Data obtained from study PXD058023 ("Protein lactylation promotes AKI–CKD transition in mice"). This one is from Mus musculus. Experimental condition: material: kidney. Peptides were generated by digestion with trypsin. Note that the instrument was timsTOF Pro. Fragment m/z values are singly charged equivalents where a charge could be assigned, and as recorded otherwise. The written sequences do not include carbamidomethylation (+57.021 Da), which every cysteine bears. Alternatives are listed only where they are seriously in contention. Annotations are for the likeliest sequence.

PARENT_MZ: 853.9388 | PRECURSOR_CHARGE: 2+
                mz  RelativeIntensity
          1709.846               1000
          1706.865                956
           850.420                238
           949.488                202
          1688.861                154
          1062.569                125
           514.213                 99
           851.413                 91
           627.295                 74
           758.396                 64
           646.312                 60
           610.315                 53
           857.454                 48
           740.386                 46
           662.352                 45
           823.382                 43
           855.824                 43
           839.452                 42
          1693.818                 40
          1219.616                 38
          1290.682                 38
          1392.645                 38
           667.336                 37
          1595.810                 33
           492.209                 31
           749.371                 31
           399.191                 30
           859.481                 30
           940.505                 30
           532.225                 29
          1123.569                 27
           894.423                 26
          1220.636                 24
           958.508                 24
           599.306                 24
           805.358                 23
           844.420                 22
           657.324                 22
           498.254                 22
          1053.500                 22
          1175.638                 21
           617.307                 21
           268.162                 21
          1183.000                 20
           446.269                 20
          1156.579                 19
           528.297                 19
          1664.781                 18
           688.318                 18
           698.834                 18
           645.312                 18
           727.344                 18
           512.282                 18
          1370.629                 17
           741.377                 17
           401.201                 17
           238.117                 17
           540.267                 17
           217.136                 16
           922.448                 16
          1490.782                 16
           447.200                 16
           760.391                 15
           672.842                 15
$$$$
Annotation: 1706.865 [precursor], 850.420 [y8], 949.488 [y9], 1062.569 [y10], 514.213 [b4-H2O], 627.295 [b5-H2O], 758.396 [b6], 857.454 [b7], 740.386 [b6-H2O], 839.452 [b7-H2O], 1290.682 [y12], 749.371 [y7], 399.191 [b3-H2O], 940.505 [b8-H2O], 532.225 [b4], 958.508 [b8], 1175.638 [y11], 1156.579 [b10-H2O], 645.312 [b5], 741.377 [b6-NH3], 1490.782 [y13]
Best hit: ESK[+72.0211]DILVTSEDGITK
Assignment confidence: likely, 70%
Neutral mass: 1705.863 Da